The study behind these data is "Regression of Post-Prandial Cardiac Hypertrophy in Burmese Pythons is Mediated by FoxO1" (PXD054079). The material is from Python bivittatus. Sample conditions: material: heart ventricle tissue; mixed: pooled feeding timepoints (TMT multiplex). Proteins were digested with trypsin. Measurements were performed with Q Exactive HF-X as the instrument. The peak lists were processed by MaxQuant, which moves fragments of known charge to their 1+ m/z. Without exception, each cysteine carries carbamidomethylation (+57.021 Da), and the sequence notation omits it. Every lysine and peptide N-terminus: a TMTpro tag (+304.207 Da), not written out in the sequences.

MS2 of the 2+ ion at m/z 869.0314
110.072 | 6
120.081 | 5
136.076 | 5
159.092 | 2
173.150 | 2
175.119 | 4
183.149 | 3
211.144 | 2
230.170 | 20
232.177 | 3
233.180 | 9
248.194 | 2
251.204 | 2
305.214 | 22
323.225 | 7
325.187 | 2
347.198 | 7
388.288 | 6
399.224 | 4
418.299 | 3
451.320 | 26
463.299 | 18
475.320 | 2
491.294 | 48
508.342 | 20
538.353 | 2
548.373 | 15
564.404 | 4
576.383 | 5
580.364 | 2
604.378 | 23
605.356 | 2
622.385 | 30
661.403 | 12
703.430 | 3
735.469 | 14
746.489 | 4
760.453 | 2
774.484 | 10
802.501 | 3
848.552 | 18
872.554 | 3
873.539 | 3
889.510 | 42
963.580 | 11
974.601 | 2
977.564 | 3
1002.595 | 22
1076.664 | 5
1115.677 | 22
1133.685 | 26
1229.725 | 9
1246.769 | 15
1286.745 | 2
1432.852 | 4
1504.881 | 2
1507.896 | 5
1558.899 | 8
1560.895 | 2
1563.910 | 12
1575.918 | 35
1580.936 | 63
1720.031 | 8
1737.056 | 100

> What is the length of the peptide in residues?
The peptide has 10 residues.

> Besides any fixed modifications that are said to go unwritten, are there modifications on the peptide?
No, none to report.

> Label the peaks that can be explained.
y1 +K	451.320
y2 +G	508.342
y3 +N	622.385
y4 +I	735.469
y5 +L	848.552
y6 +D	963.580
y7 +L	1076.664
y8 +G	1133.685
y9 +I	1246.769
b1 +W	491.294
b2 +I	604.378
b3 +G	661.403
b4 +L	774.484
b5 +D	889.510
b6 +L	1002.595
b7 +I	1115.677
b8 +N	1229.725
b9 +G	1286.745
y3-NH3	605.356
a1	463.299
a2	576.383
a4	746.489
a6	974.601
parent	1737.056
IGLD internal	399.224
imm W	159.092
intact tag	305.214

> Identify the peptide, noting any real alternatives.
WIGLDLINGK
Conf.: 99%
Could also be: -

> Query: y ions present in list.
y1, y2, y3, y4, y5, y6, y7, y8 and y9.

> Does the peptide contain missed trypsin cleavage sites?
No.

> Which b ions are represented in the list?
b1, b2, b3, b4, b5, b6, b7, b8 and b9.

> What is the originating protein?
T-complex protein 1 subunit alpha (TCP1, A0A9F2R870), residues 487 to 496.